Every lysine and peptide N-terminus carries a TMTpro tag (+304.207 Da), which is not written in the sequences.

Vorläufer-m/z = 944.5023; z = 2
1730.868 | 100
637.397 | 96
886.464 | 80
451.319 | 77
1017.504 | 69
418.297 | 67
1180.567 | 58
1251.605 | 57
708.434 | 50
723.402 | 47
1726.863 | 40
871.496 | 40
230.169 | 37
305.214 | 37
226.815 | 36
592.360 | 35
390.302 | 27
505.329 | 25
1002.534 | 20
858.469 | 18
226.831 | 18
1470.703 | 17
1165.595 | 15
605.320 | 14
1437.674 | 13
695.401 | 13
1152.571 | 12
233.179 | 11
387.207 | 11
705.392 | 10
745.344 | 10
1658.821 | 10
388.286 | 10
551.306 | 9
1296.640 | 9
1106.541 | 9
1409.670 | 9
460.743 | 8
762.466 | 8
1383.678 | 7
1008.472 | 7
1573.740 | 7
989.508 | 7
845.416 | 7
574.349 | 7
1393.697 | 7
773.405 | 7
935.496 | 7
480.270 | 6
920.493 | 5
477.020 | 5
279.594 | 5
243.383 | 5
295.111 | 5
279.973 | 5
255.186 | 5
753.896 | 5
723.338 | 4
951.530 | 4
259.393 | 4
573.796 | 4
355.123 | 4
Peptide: LSSMYMYAWK - 0.99
Share of listed intensity explained: 68%; Bond coverage: 9 of 9; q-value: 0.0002; Protein: Ribonucleoside-diphosphate reductase (nrdA, Q6MLM3); Location: 722-731; Order taken from the database: none
Ion assignments:
295.11,int(MY)
305.21,intact tag
390.30,a1
418.30,b1
451.32,y1
505.33,b2
574.35,b3-H2O
592.36,b3
637.40,y2
695.40,a4
705.39,b4-H2O
708.43,y3
723.40,b4
858.47,a5
871.50,y4
886.46,b5
935.50,precursor-H2O++
989.51,a6
1002.53,y5
1017.50,b6
1152.57,a7
1165.60,y6
1180.57,b7
1251.61,b8
1296.64,y7
1383.68,y8
1437.67,b9
1470.70,y9

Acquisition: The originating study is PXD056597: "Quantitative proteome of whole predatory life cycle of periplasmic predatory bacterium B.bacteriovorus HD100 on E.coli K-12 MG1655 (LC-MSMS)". Source organism: Bdellovibrio bacteriovorus HD100. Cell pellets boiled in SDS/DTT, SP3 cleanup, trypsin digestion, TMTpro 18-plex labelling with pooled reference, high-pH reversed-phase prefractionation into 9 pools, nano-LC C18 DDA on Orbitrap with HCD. Conditions of this sample: strain: HD100 and K-12 MG1655; material: cell pellet; genotype: wild type; medium: Ca/HEPES buffer. Proteolysis: trypsin. The data come from Orbitrap Fusion Lumos.